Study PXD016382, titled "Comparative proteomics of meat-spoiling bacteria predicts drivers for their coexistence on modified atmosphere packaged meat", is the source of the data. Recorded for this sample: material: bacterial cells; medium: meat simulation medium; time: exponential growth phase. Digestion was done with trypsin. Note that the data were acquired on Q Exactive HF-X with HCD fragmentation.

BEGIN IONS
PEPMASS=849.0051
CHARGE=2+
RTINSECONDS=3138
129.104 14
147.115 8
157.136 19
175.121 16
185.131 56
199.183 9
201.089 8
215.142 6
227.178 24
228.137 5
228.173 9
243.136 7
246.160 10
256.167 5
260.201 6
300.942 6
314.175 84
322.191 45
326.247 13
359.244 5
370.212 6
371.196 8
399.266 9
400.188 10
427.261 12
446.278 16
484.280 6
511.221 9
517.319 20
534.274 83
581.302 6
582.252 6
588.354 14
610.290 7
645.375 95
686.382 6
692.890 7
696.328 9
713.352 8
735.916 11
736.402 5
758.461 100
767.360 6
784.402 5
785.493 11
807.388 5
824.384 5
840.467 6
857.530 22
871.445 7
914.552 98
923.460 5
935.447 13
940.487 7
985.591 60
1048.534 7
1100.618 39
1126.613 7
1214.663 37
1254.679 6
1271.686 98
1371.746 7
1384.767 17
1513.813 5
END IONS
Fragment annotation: {"y1": 147.115, "y2": 260.201, "y7": 785.493, "y12": 1371.746, "y12^2": 686.382, "y13^2": 735.916, "b2": 227.178, "b3": 326.247, "y1-H2O": 129.104, "y11-H2O": 1254.679, "a2": 199.183}
Sequence: ILVVDDEKPISDIIK 90%
Mods: none
Calculated mass: 1695.9659 Da
Precursor error: +17.5 ppm
Bonds covered: 5 of 14
Species: Leuconostoc gelidum
Neutral mass: 1695.996 Da
Order taken from the database: V4-K8, P9-I13
Likely co-fragmented peptide: LAELGNDAGVIGAASLAR, 2+, precursor 849.47. Ions: y1 175.121, b2 185.131, y2 246.160, b3 314.175, y3 359.244, b4 427.261, y4 446.278, b5 484.280, y5 517.319, y6 588.354, y7 645.375, b7 713.352, y8 758.461, y9 857.530, y10 914.552, b10 940.487, y11 985.591, y12 1100.618, y13 1214.663, y14 1271.686, y15 1384.767, y16 1513.813